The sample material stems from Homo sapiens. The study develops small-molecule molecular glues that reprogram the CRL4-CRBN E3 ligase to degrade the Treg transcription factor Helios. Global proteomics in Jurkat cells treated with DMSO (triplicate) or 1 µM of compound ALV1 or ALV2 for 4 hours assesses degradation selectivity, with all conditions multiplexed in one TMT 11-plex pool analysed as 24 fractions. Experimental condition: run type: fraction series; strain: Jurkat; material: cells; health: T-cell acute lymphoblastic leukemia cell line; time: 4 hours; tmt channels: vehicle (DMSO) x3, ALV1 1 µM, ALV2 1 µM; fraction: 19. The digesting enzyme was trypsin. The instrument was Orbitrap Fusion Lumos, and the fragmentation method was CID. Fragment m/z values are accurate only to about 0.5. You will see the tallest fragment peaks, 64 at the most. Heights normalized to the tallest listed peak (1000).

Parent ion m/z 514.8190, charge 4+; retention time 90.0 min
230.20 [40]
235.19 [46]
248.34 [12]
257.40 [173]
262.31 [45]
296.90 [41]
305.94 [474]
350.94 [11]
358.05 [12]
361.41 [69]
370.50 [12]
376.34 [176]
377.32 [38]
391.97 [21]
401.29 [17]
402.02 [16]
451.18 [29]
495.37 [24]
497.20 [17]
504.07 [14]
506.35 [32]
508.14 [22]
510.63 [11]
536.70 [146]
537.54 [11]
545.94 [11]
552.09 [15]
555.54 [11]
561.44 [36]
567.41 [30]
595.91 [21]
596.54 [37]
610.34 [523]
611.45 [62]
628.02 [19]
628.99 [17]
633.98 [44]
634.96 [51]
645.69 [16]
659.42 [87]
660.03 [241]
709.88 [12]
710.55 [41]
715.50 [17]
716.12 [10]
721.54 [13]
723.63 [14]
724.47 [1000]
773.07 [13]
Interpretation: (tmt)-K(tmt)LTVNGFVEPHK(tmt) (confidence 99%)
Modified residues: a TMT 6/10/11-plex tag on the N-terminus, a TMT 6/10/11-plex tag on K1 and a TMT 6/10/11-plex tag on K12
Formula: C87[13C]12H161N20[15N]3O23
Mass error: +1.0 ppm
Explained intensity: 44%
Bond coverage: 5 of 11
Source protein: Importin-11 (IPO11, Q9UI26)
Observed mass: 2055.247 Da
Order not shown by the fragments: K1-G6, F7-V8
Interpreted peaks: y3 (610.34), y3(2+) (305.94), y1 (376.34), y2(2+) (257.40), b6(2+) (536.70), b8(2+) (659.42), y3 iso1 (611.45), y1 iso1 (377.32), y2-H2O (495.37)